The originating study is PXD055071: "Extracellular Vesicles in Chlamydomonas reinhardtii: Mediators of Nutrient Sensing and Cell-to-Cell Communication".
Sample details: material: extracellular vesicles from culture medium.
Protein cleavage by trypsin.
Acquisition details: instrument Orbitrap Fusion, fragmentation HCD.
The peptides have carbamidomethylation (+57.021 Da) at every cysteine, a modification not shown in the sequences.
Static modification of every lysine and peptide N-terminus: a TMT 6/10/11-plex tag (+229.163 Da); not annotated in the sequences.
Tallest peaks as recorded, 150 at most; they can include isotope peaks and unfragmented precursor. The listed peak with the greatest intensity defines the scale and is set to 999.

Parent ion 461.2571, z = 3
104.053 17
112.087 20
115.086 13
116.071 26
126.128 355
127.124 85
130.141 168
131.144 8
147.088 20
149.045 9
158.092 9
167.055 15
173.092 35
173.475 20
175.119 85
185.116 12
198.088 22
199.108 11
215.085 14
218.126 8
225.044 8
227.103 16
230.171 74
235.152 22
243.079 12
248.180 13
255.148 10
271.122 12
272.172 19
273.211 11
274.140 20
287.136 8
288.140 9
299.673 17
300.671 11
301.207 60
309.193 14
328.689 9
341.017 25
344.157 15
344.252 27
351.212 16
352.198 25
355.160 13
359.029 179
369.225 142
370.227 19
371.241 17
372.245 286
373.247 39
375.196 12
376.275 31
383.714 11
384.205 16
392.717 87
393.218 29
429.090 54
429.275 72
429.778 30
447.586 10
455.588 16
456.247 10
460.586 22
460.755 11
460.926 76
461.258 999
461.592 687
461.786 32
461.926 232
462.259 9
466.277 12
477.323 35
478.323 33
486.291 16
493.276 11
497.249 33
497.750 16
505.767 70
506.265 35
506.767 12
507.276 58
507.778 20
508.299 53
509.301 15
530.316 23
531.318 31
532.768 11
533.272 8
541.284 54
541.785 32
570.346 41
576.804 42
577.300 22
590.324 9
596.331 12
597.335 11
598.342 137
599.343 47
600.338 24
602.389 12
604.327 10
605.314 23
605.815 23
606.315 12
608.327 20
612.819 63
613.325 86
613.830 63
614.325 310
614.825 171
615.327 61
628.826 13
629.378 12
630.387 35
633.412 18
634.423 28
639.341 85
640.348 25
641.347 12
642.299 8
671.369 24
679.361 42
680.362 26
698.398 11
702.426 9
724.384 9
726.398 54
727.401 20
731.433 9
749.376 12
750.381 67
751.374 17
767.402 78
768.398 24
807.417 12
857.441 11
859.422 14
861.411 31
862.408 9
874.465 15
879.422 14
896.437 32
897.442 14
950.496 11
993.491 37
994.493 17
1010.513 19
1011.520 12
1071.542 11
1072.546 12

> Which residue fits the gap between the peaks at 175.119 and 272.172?
Between the peaks lies a gap of 97.053, matching proline (P), for which the residue mass is 97.053.

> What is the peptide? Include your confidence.
AAPEQMRPPR
ID confidence: high, 99%
Alternatives: n/a

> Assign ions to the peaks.
imm. M 104.053
imm. R-NH3 112.087
reporter ion 126.128
reporter ion 127.124
reporter ion 130.141
reporter ion 131.144
y1-NH3+ 158.092
y1+ 175.119
y3++ 185.116
int PE-CO 199.108
int PE 227.103
tag ion 230.171
y2-NH3+ 255.148
y2+ 272.172
a1+ 273.211
b1+ 301.207
y5++ 328.689
a2+ 344.252
y3-H2O+ 351.212
y3-NH3+ 352.198
int PEQ 355.160
y3+ 369.225
y3+ 13C 370.227
b2+ 372.245
b2+ 13C 373.247
y6-NH3++ 384.205
y6++ 392.717
y6++ 13C 393.218
precursor+++ 461.258
precursor+++ 13C 461.592
precursor+++ 13C2 461.926
precursor+++ 13C3 462.259
y8-NH3++ 497.249
y8-NH3++ 13C 497.750
y8++ 505.767
y8++ 13C 506.265
y8++ 13C2 506.767
b7++ 507.276
b7++ 13C 507.778
y4-NH3+ 508.299
y4-NH3+ 13C 509.301
y9-NH3++ 532.768
y9-NH3++ 13C 533.272
y9++ 541.284
y9++ 13C 541.785
a4+ 570.346
b4+ 598.342
b4+ 13C 599.343
b9++ 604.327
y5-NH3+ 639.341
y5-NH3+ 13C 640.348
y5-NH3+ 13C2 641.347
b5+ 726.398
b5+ 13C 727.401
y6-NH3+ 767.402
b6+ 857.441
y7-NH3+ 896.437
y7-NH3+ 13C 897.442
y8-NH3+ 993.491
y8-NH3+ 13C 994.493
y8+ 1010.513
y8+ 13C 1011.520

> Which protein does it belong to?
Beta-ureidopropionase (CHLRE_01g022650v5, A8HPY4), residues 68 to 77.

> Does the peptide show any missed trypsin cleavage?
No missed sites.

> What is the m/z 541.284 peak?
m/z 541.284 is identified as y9++, representing the last 9 residues (APEQMRPPR), charge 2+.